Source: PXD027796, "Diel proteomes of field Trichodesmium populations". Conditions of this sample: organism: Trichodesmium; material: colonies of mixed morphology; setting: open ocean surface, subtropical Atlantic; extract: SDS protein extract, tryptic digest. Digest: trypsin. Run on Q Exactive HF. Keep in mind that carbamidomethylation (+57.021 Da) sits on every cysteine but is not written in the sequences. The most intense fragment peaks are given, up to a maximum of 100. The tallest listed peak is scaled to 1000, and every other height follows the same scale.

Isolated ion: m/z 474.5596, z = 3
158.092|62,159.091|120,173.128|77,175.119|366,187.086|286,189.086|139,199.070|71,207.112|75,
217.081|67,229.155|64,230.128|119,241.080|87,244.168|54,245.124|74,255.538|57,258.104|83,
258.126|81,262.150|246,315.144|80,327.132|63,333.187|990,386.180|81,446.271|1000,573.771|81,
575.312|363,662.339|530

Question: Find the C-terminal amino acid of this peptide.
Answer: R, that is, arginine.

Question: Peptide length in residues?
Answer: It has 13 residues.

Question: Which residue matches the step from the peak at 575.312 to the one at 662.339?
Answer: Gap of 87.027 observed, consistent with residue mass 87.032 for serine (S).

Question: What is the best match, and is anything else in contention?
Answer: {"AWQESSASELASR": "99%"}

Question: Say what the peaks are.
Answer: 175.12 [y1 +R]; 262.15 [y2 +S]; 333.19 [y3 +A]; 446.27 [y4 +L]; 575.31 [y5 +E]; 662.34 [y6 +S]; 258.13 [b2 +AW]; 386.18 [b3 +Q]; 158.09 [y1-17]; 245.12 [y2-17]; 573.77 [y11-18^2+]; 230.13 [a2]; 189.09 [internal-ES-28]; 199.07 [internal-ES-18]; 217.08 [internal-ES]; 315.14 [internal-WQ]; 159.09 [immonium W]

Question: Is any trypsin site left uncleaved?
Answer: No, none.

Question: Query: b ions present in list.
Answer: b2 and b3.

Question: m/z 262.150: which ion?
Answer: Peak at m/z 262.150, assigned y2: the last 2 residues (SR), charge 1+.